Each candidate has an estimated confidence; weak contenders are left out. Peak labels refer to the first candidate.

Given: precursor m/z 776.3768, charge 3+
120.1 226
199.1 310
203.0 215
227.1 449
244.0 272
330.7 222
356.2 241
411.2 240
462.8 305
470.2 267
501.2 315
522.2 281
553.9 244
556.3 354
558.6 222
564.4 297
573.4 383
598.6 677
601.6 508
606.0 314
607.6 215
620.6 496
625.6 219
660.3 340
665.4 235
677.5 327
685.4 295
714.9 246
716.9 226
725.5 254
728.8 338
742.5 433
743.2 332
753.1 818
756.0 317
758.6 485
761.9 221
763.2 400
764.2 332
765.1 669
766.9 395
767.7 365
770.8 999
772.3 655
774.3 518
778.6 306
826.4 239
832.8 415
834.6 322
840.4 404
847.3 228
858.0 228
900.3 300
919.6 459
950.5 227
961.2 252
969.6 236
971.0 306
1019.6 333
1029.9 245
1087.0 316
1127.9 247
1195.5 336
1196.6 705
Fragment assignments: immonium F at 120.1, b2 at 203.0, y11++ at 598.6, y7 at 677.5, y14++ at 761.9, prec-H2O+++ at 770.8, b15++ at 826.4, y8 at 840.4, y9 at 969.6, b10 at 1019.6, y11 at 1195.5
Best candidate: MAELGVFGITIPEEYGGMGMPK, probability 45%; or MAELGVFGLTIPEEYGGMGMPK, probability 45%
Leucine and isoleucine cannot be told apart here.
Precursor neutral mass: 2326.109 Da

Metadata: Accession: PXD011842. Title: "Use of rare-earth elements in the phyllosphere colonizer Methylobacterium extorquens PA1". Sample organism: Methylorubrum extorquens PA1. Experimental condition: strain: PA1; material: bacterial cells; setting: in planta (Arabidopsis thaliana phyllosphere). The peptides result from digestion with trypsin. MS2 spectra: HCD, acquired on Orbitrap Fusion. Low-resolution MS/MS; allow 0.5 m/z on fragment masses.